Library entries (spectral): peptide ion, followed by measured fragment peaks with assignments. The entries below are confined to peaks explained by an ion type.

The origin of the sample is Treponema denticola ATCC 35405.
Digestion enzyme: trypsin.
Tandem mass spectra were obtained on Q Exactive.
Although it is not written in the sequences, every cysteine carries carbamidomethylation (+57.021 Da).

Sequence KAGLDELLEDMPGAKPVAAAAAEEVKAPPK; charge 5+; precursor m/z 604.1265
m/z 120.0808, intensità 340 (b3-18^2)
m/z 129.1022, intensità 951 (y1-18)
m/z 130.0862, intensità 158 (y1-17)
m/z 143.0815, intensità 194 (AA internal)
m/z 147.1128, intensità 273 (y1)
m/z 155.0815, intensità 172 (PG internal)
m/z 169.0970, intensità 129 (AP internal)
m/z 169.1335, intensità 144 (PV-28 internal)
m/z 197.1284, intensità 108 (PV internal)
m/z 200.1393, intensità 107 (b2)
m/z 201.0867, intensità 121 (AE internal)
m/z 214.1184, intensità 94 (AAA internal)
m/z 215.1388, intensità 144 (EL-28 internal)
m/z 226.1187, intensità 237 (PGA internal)
m/z 226.1540, intensità 108 (y2-18)
m/z 227.0660, intensità 151 (DE-18 internal)
m/z 240.1338, intensità 94 (b3-17)
m/z 243.1322, intensità 134 (EL internal)
m/z 244.1653, intensità 535 (y2)
m/z 245.0765, intensità 323 (DE internal)
m/z 268.1656, intensità 98 (PVA internal)
m/z 297.1927, intensità 159 (AKP internal)
m/z 323.2071, intensità 126 (y3-18)
m/z 341.2181, intensità 999 (y3)
m/z 354.2133, intensità 278 (PGAK internal)
m/z 358.1602, intensità 317 (LDE internal)
m/z 410.2377, intensità 95 (PVAAA internal)
m/z 412.2576, intensità 215 (y4)
m/z 485.2729, intensità 199 (b5)
m/z 540.3514, intensità 104 (y5)
m/z 596.3043, intensità 102 (b6-18)
m/z 614.3143, intensità 431 (b6)
m/z 639.4216, intensità 133 (y6)
m/z 727.3984, intensità 601 (b7)
m/z 768.4645, intensità 118 (y7)
m/z 840.4818, intensità 158 (b8)
m/z 897.5040, intensità 189 (y8)
m/z 968.5418, intensità 140 (y9)
m/z 1039.5763, intensità 108 (y10)
m/z 1084.5513, intensità 198 (b10)
Posterior probability: 0.99

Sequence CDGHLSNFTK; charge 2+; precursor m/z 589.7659
m/z 120.0809, intensità 495 (F immonium)
m/z 129.1023, intensità 999 (y1-18)
m/z 130.0863, intensità 534 (y1-17)
m/z 133.0431, intensità 151 (a1)
m/z 147.1129, intensità 792 (y1)
m/z 230.1502, intensità 93 (y2-18)
m/z 248.1604, intensità 250 (y2)
m/z 276.0649, intensità 76 (b2)
m/z 297.1546, intensità 65 (LSN-18 internal)
m/z 308.1712, intensità 60 (GHL internal)
m/z 310.1147, intensità 77 (DGH internal)
m/z 315.1665, intensità 295 (LSN internal)
m/z 333.0853, intensità 71 (b3)
m/z 442.1493, intensità 255 (a4)
m/z 470.1448, intensità 260 (b4)
m/z 509.2685, intensità 83 (y4)
m/z 555.2353, intensità 98 (a5)
m/z 583.2269, intensità 145 (b5)
m/z 596.3039, intensità 167 (y5)
m/z 709.3888, intensità 171 (y6)
m/z 766.2899, intensità 91 (b7-18)
m/z 767.2805, intensità 72 (b7-17)
m/z 784.3033, intensità 125 (b7)
Posterior probability: 0.99

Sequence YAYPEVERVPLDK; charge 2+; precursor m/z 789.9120
m/z 129.1023, intensità 134 (y1-18)
m/z 130.0864, intensità 97 (y1-17)
m/z 136.0757, intensità 999 (Y immonium)
m/z 147.1129, intensità 146 (y1)
m/z 183.1491, intensità 24 (PL-28 internal)
m/z 199.1079, intensità 84 (PE-28 internal)
m/z 207.1128, intensità 350 (a2)
m/z 211.1430, intensità 21 (PL internal)
m/z 227.1027, intensità 132 (PE internal)
m/z 233.1284, intensità 34 (YP-28 internal)
m/z 235.1077, intensità 375 (b2)
m/z 244.1296, intensità 35 (y2-18)
m/z 261.1236, intensità 31 (YP internal)
m/z 262.1398, intensità 156 (y2)
m/z 326.1708, intensità 91 (PEV internal)
m/z 375.2245, intensità 22 (y3)
m/z 390.1654, intensità 21 (YPE internal)
m/z 398.1715, intensità 20 (b3)
m/z 455.2148, intensità 20 (PEVE internal)
m/z 472.2771, intensità 131 (y4)
m/z 478.2815, intensità 20 (y8^2)
m/z 591.3302, intensità 335 (y10^2)
m/z 594.2883, intensità 37 (b10-17^2)
m/z 611.3151, intensità 94 (PEVER internal)
m/z 672.8625, intensità 58 (y11^2)
m/z 710.3839, intensità 85 (PEVERV internal)
m/z 727.4458, intensità 55 (y6)
m/z 856.4924, intensità 63 (y7)
m/z 955.5560, intensità 128 (y8)
m/z 1008.4775, intensità 36 (b8)
m/z 1066.5844, intensità 27 (y9-18)
m/z 1084.5995, intensità 114 (y9)
m/z 1163.6395, intensità 24 (y10-18)
m/z 1164.6293, intensità 27 (y10-17)
m/z 1181.6528, intensità 453 (y10)
m/z 1344.7158, intensità 44 (y11)
m/z 1432.6998, intensità 23 (b12)
Posterior probability: 0.99